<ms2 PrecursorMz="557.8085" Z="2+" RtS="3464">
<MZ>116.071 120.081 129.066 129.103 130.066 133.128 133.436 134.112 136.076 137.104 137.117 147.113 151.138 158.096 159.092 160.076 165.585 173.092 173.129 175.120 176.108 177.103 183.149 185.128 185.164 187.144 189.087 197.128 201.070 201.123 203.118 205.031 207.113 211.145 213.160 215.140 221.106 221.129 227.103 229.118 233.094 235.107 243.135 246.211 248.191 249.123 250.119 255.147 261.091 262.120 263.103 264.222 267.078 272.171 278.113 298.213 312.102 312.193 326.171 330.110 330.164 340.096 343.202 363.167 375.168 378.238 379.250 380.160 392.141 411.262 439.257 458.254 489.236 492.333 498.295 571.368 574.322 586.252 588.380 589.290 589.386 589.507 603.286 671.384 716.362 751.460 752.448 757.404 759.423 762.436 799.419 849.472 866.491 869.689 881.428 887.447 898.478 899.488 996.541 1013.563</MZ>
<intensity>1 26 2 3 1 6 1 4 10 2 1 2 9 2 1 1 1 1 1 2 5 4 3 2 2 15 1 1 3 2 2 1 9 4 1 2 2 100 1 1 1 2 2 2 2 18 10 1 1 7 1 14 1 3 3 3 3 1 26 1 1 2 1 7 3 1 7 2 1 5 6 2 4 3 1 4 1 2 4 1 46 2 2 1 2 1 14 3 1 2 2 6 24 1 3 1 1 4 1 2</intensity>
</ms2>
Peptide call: TFNYPLDLK(+4)
Estimated confidence: 0.99
Molecular formula: C53H75[2H]4N11O15 | Calculated mass: 1113.6008 Da | Precursor error: +1.5 ppm | Intensity explained: 71% | Bonds covered: 8 of 8 | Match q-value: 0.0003 | Precursor neutral mass: 1113.602 Da
Fragment assignments:
mz,ion
120.081,F immonium
133.128,y1-H2O
134.112,y1-NH3
136.076,Y immonium
151.138,y1
183.149,int. PL-CO
201.123,int. LD-CO
211.145,int. PL
221.129,a2
229.118,int. LD
246.211,y2-H2O
249.123,b2
250.119,int. NY-CO
262.120,int. FN
264.222,y2
278.113,int. NY
326.171,int. PLD
363.167,b3
375.168,int. NYP
379.250,y3
439.257,int. PLDL
489.236,int. YPLD
492.333,y4
589.386,y5
752.448,y6
849.472,y7-NH3
866.491,y7
996.541,y8-NH3
1013.563,y8

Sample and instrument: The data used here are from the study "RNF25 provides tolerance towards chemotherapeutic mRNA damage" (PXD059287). organism=Homo sapiens. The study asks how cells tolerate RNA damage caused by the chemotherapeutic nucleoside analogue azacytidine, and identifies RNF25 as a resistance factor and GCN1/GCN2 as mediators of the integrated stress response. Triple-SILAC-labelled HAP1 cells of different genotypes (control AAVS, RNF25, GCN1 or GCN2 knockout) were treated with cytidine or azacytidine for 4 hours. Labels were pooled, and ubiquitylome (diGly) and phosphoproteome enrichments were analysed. Digest: trypsin. Spectra were recorded on Q Exactive Plus using HCD fragmentation.